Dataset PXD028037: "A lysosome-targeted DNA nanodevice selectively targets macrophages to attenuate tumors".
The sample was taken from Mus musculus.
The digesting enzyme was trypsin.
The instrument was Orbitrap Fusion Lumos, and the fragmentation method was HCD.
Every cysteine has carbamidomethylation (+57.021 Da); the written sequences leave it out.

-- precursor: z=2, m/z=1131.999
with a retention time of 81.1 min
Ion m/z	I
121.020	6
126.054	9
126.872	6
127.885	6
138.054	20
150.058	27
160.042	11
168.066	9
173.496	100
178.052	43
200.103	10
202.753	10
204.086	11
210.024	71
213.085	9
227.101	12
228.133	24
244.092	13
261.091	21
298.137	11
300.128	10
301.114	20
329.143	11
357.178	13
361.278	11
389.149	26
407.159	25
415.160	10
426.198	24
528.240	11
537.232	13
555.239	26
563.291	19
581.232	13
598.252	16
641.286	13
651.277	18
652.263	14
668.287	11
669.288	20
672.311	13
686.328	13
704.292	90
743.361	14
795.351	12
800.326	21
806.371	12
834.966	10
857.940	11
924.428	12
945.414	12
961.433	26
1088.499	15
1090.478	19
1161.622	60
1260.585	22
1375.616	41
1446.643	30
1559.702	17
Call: LNEGNSAMAN(+0.98)GIEKEPEAQEM
Probability: 98%
Mods: deamidation on N10 | Explained intensity: 46% | Bonds covered: 11 of 20 | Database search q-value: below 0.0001 | Measured neutral mass: 2261.983 Da
Fragment ions: y6+ (704.29); y12+ (1375.62); y13+ (1446.64); y1+ (150.06); int(PEAQE) (555.24); y8+ (961.43); y3-H2O+ (389.15); y3+ (407.16); b2+ (228.13); int(PEAQ) (426.20); y11+ (1260.59); y2-H2O+ (261.09); b8-NH3+ (800.33); int(NEG) (301.11); b7-NH3+ (669.29); y9+ (1090.48); b15+ (1559.70); b6-NH3+ (598.25); int(AN(+0.98)G) (244.09); b3+ (357.18); y18-NH3++ (945.41); b5+ (528.24); int(NEGN) (415.16)